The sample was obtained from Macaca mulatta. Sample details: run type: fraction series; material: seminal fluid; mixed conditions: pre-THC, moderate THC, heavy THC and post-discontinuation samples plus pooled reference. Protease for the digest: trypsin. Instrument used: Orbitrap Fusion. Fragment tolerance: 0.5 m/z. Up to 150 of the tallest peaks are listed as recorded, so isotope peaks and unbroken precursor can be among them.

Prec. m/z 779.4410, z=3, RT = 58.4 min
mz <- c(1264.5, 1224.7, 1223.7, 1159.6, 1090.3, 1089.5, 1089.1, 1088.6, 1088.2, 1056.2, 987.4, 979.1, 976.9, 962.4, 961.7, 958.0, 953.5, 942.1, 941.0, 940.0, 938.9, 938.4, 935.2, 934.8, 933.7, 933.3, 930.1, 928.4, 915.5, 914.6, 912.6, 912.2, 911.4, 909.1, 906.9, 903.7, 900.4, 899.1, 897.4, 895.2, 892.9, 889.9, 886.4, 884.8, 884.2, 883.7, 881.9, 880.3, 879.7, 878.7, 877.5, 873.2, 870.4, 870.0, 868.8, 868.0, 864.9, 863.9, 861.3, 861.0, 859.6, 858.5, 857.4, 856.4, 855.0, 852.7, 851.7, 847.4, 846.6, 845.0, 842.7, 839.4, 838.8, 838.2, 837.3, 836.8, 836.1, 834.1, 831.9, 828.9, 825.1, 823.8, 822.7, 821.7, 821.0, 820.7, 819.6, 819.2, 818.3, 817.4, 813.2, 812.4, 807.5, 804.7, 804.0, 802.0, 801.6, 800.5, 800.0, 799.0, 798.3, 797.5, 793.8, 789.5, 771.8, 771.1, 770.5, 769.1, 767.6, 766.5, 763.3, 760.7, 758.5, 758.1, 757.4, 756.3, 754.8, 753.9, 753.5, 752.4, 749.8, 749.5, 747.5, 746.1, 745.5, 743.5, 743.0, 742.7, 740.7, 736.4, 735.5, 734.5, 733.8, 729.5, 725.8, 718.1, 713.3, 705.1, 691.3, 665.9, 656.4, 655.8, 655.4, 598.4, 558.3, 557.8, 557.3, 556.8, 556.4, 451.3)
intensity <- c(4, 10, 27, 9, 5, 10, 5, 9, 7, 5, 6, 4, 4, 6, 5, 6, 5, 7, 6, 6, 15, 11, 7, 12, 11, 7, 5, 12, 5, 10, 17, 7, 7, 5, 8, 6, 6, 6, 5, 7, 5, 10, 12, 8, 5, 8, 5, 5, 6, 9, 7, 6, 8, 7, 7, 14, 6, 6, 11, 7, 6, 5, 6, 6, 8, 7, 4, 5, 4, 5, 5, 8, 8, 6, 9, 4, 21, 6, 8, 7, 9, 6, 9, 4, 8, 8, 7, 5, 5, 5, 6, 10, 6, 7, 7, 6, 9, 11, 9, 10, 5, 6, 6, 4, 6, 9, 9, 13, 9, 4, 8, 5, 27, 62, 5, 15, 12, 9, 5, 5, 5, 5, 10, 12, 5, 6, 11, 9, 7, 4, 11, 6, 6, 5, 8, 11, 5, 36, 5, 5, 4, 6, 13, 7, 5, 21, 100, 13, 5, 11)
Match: [+304.2071]-K[+304.2071]FNDPVVQSDM[+15.9949]K[+304.2071] (0.99)
Modified residues: a TMTpro tag on the N-terminus, a TMTpro tag on K1, oxidation on M11 and a TMTpro tag on K12
Monoisotopic mass: 2335.3028 Da
Explained intensity: 20%
Bonds covered: 8 of 11
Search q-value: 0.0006
Stretches of unproven order: K1-F2, N3-D4, P5-V6
Fragment matches: 557.3 b4^2+, 705.1 b7^2+, 1223.7 y8, 655.4 b6^2+, 769.1 b8^2+, 928.4 y5, 451.3 y1, 800.5 y4 or y11^2+, 1224.7 y8 13C, 812.4 b9^2+, 870.4 b10^2+, 884.8 b2, 598.4 y2, 713.3 y3